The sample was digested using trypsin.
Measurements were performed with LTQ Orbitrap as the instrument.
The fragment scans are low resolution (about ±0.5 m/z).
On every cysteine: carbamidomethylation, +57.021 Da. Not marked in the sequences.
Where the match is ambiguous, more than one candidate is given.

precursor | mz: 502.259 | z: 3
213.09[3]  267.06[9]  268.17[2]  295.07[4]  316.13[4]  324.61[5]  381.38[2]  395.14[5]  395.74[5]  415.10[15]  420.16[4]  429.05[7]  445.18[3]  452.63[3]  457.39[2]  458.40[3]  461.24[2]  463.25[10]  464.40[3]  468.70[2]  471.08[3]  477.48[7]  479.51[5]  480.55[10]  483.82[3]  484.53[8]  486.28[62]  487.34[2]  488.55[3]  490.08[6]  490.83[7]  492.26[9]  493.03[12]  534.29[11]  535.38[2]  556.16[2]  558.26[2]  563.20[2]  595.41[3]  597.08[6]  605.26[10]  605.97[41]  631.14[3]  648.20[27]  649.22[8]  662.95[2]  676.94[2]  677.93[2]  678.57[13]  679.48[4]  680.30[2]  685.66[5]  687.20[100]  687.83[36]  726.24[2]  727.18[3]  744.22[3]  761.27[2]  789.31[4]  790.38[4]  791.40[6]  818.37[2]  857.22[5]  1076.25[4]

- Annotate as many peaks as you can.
  a2 at 267.06, b2 at 295.07, y2 at 316.13, y3-H2O at 445.18, y3 at 463.25, y3 iso1 at 464.40, b8^2 at 486.28, y4 at 534.29, y4 iso1 at 535.38, b4 at 558.26, b10^2 at 595.41, y10^2 at 605.97, y5 at 648.20, y5 iso1 at 649.22, b11^2 at 676.94, y11-H2O^2 or y11-NH3^2 at 678.57, y11^2 at 687.83, b6-H2O at 726.24, b6 at 744.22, y6 at 761.27, y7 at 818.37, b7 at 857.22

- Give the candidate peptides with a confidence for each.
  MYK(+6)EEGLNAFYK(+6) (0.99)

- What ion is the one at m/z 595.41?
  m/z 595.41 is labelled b10^2, which refers to the first 10 residues (MYKEEGLNAF), charge 2+.

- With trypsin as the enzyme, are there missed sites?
  None present.

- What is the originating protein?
  Solute carrier family 25 member 3 (Slc25a3, Q8VEM8), residues 202 to 213.